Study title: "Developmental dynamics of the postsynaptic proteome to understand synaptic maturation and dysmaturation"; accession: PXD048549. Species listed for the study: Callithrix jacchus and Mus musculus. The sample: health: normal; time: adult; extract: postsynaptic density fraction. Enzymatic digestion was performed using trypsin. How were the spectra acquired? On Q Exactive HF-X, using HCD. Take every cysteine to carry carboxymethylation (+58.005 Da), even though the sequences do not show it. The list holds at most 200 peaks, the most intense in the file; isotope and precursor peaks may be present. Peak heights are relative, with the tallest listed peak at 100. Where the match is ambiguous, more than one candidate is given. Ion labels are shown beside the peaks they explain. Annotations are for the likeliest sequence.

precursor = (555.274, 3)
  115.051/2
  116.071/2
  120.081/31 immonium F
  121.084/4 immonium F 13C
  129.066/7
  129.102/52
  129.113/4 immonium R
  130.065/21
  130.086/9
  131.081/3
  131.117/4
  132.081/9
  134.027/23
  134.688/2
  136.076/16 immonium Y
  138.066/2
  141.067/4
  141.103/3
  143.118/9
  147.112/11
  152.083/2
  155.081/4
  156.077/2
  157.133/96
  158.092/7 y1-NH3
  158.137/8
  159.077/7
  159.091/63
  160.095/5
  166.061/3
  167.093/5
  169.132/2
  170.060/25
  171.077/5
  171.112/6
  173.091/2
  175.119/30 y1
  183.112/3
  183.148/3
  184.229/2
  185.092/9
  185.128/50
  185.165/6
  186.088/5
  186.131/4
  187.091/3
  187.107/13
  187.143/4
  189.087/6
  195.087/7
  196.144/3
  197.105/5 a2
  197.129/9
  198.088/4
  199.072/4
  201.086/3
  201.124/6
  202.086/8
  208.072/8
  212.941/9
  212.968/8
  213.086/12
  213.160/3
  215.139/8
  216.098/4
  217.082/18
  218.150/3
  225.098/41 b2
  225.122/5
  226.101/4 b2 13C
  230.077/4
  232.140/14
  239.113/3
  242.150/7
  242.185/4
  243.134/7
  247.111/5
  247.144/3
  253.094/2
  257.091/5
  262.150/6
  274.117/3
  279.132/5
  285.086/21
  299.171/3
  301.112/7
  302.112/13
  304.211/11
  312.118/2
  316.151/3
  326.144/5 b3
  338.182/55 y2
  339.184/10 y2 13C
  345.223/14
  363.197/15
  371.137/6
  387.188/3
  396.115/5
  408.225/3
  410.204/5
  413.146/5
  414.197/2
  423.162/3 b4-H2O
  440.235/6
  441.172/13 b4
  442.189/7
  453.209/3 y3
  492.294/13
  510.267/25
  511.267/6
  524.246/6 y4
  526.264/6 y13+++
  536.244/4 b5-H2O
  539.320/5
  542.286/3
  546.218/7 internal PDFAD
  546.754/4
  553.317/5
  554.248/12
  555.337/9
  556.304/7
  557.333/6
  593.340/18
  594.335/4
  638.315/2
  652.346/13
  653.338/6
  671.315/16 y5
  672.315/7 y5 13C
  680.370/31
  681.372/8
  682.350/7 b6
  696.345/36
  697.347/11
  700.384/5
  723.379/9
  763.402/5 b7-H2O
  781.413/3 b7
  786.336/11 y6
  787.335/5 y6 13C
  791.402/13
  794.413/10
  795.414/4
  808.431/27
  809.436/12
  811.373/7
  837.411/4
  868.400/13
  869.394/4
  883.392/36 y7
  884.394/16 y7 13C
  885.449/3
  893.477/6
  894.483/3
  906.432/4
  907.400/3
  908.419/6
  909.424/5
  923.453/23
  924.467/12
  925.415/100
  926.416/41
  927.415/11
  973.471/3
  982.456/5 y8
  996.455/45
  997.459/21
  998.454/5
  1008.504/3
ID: SHTDIKVPDFADYR
P(correct): 99%
Mods: none
Formula: C74H110N20O24
Calculated monoisotopic mass: 1662.8002 Da
Explained intensity: 20%
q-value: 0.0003
Neutral mass: 1662.800 Da
Order not shown by the fragments: I5-K6